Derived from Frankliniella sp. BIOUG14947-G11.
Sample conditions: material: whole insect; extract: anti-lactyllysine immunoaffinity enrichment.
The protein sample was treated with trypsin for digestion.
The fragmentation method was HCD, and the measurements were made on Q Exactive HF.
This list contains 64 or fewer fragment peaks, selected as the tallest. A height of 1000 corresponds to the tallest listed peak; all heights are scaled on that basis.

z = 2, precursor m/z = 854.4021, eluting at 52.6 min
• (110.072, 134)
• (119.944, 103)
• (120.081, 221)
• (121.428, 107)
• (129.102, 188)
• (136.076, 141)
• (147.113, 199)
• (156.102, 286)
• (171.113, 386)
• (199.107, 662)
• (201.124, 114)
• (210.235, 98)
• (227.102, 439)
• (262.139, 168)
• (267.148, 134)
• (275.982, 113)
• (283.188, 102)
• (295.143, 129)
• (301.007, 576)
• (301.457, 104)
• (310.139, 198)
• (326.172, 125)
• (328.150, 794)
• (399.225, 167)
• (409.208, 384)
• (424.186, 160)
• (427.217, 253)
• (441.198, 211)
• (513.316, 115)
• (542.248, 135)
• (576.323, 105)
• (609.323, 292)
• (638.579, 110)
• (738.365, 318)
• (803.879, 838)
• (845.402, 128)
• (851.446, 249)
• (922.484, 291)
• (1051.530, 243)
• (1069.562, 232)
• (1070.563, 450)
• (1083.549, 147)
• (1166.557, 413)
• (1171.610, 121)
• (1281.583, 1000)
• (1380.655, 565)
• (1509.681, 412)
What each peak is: [(147.113, "y1 +K"), (262.139, "y2 +D"), (409.208, "y3 +F"), (609.323, "y4 +K[+72.0211]"), (738.365, "y5 +E"), (851.446, "y6 +L"), (922.484, "y7 +A"), (1051.530, "y8 +E"), (1166.557, "y9 +D"), (1281.583, "y10 +D"), (1380.655, "y11 +V"), (1509.681, "y12 +E"), (803.879, "y13++ +P"), (199.107, "b2 +TP"), (328.150, "b3 +E"), (427.217, "b4 +V"), (542.248, "b5 +D"), (129.102, "y1-H2O"), (310.139, "b3-H2O"), (171.113, "a2"), (399.225, "a4"), (845.402, "precursor-H2O++"), (227.102, "int PE"), (326.172, "int PEV"), (441.198, "int PEVD"), (120.081, "imm(F)")]
Putative peptide: TPEVDDEALEK[+72.0211]FDK - 0.90
PTMs: lactylation on K11
Calculated mass: 1706.7887 Da
Intensity explained: 72%
Cleavages seen: 13 of 13
Source protein: Beta-lactoglobulin (LGB, P02754)
Location: 141-154